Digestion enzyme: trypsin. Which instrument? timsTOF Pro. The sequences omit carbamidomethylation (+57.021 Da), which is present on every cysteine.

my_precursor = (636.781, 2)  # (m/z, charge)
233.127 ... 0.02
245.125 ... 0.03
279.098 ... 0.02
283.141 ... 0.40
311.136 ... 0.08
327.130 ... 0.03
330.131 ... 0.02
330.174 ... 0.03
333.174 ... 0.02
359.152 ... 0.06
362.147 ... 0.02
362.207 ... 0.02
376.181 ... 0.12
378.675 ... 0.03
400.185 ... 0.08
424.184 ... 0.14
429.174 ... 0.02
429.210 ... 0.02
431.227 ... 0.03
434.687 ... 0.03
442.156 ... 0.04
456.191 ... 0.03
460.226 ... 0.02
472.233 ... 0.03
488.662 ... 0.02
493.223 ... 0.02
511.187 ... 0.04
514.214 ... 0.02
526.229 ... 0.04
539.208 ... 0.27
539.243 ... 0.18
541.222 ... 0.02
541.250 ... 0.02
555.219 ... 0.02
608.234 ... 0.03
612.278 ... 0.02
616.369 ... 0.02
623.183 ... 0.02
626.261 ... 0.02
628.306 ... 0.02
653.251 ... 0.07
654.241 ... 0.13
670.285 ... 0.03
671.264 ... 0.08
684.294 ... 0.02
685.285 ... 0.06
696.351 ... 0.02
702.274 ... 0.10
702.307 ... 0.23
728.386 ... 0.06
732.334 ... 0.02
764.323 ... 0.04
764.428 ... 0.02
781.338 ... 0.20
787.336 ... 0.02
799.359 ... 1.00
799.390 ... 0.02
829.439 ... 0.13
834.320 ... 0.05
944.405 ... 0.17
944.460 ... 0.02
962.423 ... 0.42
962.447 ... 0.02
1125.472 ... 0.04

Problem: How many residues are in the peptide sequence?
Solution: The peptide has 9 residues.

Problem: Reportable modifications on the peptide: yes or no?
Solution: No.

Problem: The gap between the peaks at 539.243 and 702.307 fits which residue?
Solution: gap=163.064; residue=tyrosine (Y); residue mass=163.063

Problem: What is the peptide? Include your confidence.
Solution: FYYPYYDNK - confident

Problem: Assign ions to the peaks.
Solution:
279.098,internal YD
283.141,a2
311.136,b2
327.130,internal YY
359.152,y3-17
376.181,y3
400.185,y6^2
424.184,internal YYP
442.156,internal YYD
456.191,b3-18
539.208,internal PYYD
539.243,y4
653.251,internal PYYDN
684.294,y5-18
685.285,y5-17
702.307,y5
799.359,y6
944.405,y7-18
962.423,y7